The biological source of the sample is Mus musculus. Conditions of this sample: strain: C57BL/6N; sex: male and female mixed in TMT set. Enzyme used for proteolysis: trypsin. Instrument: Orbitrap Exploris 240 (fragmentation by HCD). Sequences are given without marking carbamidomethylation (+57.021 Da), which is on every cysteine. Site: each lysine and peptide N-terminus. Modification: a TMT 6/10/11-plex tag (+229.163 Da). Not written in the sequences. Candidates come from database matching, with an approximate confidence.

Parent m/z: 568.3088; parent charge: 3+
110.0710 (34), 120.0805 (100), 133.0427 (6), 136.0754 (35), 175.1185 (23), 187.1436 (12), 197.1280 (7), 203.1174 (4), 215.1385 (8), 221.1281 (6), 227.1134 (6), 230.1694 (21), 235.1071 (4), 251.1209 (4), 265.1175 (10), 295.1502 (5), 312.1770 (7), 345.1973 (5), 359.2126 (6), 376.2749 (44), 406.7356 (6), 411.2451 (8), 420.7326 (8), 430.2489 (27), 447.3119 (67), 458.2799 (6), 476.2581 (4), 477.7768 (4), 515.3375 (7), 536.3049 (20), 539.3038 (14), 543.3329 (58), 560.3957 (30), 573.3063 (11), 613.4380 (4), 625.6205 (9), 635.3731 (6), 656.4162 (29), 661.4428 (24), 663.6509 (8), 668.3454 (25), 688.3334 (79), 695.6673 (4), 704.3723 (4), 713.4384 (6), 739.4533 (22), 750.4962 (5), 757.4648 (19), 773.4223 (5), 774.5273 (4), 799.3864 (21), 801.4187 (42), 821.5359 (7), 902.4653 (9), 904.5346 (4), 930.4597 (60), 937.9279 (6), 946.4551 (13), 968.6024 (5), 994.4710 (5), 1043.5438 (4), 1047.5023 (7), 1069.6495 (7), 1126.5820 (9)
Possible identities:
1. EALLTFMEQVHR | secure
PTMs: only the fixed ones; Theoretical neutral mass: 1701.9075 Da; Precursor mass error: -1.7 ppm; Explained intensity: 45%; Bonds covered: 11 of 11; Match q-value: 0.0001; Source protein: Adipocyte enhancer-binding protein 1 (Aebp1, Q640N1); Observed mass: 1701.905 Da
Peaks accounted for: Imm-H 110.0710 | Imm-F 120.0805 | y1 175.1185 | internal-LT-28 187.1436 | internal-LT-18 197.1280 | internal-LT 215.1385 | cleaved tag 230.1694 | y2-17 295.1502 | y2 312.1770 | b1 359.2126 | y3 411.2451 | b2 430.2489 | a3 515.3375 | y4 539.3038 | b3 543.3329 | b4 656.4162 | y5 668.3454 | b5-18 739.4533 | b5 757.4648 | y6 799.3864 | b6 904.5346 | y7 946.4551 | y8 1047.5023